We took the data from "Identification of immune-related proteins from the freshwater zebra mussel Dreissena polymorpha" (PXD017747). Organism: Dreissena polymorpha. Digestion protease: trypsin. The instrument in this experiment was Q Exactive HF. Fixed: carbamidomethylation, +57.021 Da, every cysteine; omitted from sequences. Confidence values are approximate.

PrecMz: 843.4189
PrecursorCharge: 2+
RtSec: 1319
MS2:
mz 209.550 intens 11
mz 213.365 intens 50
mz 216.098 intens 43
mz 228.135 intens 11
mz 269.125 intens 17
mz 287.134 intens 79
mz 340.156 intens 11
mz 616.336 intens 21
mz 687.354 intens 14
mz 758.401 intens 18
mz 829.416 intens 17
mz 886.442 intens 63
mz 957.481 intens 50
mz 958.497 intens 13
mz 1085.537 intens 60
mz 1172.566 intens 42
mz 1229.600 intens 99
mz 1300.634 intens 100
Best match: SAGAVAGSGAAGAAAGQQQR
Certainty: firm, 99%
PTMs: none
Theoretical neutral mass: 1684.8241 Da
Precursor error: -0.5 ppm
Share of listed intensity explained: 85%
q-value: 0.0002
From protein: C2 domain-containing protein (DPMN_030489, A0A9D4M0X9)
Organism: Dreissena polymorpha
Observed mass: 1684.823 Da
Stretches of unproven order: S1-G3, G9-A10, A15-R20
Annotated peaks:
1300.634: y15
1229.600: y14
287.134: b4
886.442: y9
1085.537: y12
957.481: y10
216.098: b3
1172.566: y13
758.401: y7
269.125: b4-H2O
829.416: y8
687.354: y6
228.135: internal-GAV